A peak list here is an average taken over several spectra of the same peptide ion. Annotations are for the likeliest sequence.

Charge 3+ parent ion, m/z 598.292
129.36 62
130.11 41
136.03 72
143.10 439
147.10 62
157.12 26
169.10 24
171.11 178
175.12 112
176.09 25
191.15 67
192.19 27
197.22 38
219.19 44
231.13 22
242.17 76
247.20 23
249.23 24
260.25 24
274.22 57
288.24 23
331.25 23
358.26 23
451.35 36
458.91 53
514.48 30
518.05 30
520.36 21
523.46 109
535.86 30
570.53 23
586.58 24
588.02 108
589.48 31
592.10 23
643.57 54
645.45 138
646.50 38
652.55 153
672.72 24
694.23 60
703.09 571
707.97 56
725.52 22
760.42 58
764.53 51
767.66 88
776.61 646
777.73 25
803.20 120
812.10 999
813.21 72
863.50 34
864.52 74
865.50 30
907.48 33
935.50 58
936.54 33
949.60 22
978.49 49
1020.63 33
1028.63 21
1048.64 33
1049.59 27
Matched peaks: 175.12 [y1], 288.24 [y2], 451.35 [y3], 645.45 [y5], 760.42 [y6], 458.91 [y7++], 523.46 [y8++], 588.02 [y9++], 652.55 [y10++], 703.09 [y11++], 776.61 [y12++], 812.10 [y13++], 171.11 [b2], 242.17 [b3], 157.12 [y1-H2O], 767.66 [y12-H2O++], 143.10 [a2], 803.20 [y13-H2O++ or y13-NH3++], 136.03 [immonium Y], 646.50 [y5 M+1]
Candidate peptides:
1. GLAFTEEERDGHYLR, very high
PTMs: none
Explained intensity: 72%
Bonds covered: 12 of 14
Protein: NADP-dependent malic enzyme, chloroplastic (MOD1, P16243)
Location: 109-123
Protein's organism: Zea mays

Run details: The sample under study is from Zea mays. The fragmentation method was HCD. Fragment masses are of low resolution, good to about 0.5 m/z.